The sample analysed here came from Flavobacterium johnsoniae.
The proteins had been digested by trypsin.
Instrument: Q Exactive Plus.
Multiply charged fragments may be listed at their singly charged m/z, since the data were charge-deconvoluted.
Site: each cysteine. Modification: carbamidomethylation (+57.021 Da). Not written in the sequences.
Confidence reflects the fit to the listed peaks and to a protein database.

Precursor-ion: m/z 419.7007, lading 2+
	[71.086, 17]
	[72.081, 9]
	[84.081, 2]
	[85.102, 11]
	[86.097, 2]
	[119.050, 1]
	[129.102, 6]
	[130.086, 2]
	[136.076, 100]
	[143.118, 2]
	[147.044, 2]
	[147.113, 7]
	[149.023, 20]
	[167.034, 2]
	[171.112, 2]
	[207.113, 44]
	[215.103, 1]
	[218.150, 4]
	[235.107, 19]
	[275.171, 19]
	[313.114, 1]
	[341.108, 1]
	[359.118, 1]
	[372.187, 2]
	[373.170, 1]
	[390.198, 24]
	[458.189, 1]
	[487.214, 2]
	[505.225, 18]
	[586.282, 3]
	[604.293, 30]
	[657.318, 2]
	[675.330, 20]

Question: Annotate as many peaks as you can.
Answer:
72.08,immonium V
84.08,immonium K-NH3
129.10,y(1)-H2O+
130.09,y(1)-NH3+
136.08,immonium Y
143.12,internal AV-CO
147.11,y(1)+
171.11,internal AV
207.11,a(2)+
215.10,internal VD
218.15,y(2)+
235.11,b(2)+
275.17,y(3)+
359.12,internal DN[Deamidated]GA
372.19,y(4)-H2O+
373.17,y(4)-NH3+
390.20,y(4)+
487.21,y(5)-H2O+
505.23,y(5)+
586.28,y(6)-H2O+
604.29,y(6)+
657.32,y(7)-H2O+
675.33,y(7)+

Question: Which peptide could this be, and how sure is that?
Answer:
1) YAVDN[Deamidated]GAK (99%)

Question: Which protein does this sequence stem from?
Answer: Subtilase family protein (SAMN05444388_101751, A0A1M5H8U8), residues 339 to 346; it is shared, with other genes numbering 1.

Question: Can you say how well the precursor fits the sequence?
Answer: By calculation the m/z is 419.7007, which means an error of 0.0 ppm.